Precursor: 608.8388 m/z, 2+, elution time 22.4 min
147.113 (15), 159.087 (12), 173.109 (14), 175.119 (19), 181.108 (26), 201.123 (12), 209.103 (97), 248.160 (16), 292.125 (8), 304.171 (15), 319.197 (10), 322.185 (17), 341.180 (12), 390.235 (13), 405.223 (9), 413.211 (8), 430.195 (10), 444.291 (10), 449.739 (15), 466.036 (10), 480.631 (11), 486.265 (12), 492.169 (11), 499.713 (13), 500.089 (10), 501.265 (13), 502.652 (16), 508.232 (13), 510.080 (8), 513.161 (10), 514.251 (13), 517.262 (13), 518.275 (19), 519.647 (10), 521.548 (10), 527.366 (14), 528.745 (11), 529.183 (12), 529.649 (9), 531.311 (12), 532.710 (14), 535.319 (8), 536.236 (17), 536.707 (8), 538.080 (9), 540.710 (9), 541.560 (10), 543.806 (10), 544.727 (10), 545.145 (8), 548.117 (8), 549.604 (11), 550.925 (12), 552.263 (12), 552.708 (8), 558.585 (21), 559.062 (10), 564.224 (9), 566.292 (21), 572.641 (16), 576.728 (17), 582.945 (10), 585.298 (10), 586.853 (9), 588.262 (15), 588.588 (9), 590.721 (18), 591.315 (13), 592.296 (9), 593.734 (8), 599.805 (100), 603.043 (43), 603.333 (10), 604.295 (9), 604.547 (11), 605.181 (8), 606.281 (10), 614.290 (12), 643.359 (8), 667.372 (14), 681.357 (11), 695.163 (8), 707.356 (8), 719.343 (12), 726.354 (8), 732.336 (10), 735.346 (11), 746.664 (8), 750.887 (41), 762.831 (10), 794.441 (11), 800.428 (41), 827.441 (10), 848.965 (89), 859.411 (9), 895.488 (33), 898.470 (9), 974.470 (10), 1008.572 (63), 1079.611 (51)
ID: HALTIYQAATK
Assignment confidence: 99%
Monoisotopic mass: 1215.6612 Da; Error: +1.5 ppm; Matched intensity: 27%; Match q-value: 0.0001; Protein: XPA binding protein 2 family protein (TGME49_305240, A0A125YX83); Observed mass: 1215.663 Da
Identified fragments: 209.103 b2, 1008.572 y9, 1079.611 y10, 895.488 y8, 181.108 a2, 322.185 b3, 248.160 y2, 147.113 y1, 449.739 b8++, 390.235 y4, 501.265 y5-NH3, 341.180 y6++, 794.441 y7, 681.357 y6, 319.197 y3, 827.441 b7, 898.470 b8, 405.223 b4-H2O

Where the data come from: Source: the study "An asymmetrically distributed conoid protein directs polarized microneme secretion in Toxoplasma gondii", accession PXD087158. The sample was taken from Toxoplasma gondii ME49. Experimental condition: extract: streptavidin enrichment of biotinylated proteins, in-gel tryptic digest. For digestion, trypsin was used.